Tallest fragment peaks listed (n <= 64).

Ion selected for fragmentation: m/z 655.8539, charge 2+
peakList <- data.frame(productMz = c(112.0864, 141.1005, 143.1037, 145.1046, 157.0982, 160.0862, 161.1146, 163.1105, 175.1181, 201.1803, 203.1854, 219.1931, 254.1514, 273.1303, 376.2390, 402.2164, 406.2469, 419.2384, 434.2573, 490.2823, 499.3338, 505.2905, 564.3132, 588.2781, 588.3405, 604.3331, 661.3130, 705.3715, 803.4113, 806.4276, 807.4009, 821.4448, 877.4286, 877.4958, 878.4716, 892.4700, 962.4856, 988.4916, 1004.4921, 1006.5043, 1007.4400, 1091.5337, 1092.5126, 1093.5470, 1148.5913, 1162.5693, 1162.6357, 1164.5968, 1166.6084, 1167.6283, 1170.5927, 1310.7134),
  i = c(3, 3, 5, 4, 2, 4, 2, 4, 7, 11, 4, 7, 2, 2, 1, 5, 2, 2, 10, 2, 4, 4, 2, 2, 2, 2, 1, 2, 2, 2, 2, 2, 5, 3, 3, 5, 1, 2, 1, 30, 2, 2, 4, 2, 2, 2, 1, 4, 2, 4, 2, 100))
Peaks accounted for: precursor 1310.7134, b1 434.2573, y1 175.1181, y3-NH3 402.2164, b6 892.4700, b2 505.2905, immonium R-NH3 112.0864, y3 419.2384, b5 821.4448, b3-H2O 588.3405, y7 806.4276, y4 490.2823, y6 705.3715, b5-H2O 803.4113
ID: (itraq8)-EATTNAPFR
Reliability: near certain, 99%
Not ruled out: none
Precursor error: -0.1 ppm | Backbone bonds with an ion: 6 of 8 | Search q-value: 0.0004 | Protein: Leukocyte elastase inhibitor (SERPINB1, P30740)

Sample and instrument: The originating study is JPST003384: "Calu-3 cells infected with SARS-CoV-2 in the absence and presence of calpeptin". Source organism: Homo sapiens. Conditions of this sample: strain: Calu-3; material: cells. The proteins had been digested by trypsin. These spectra were measured on TripleTOF 5600.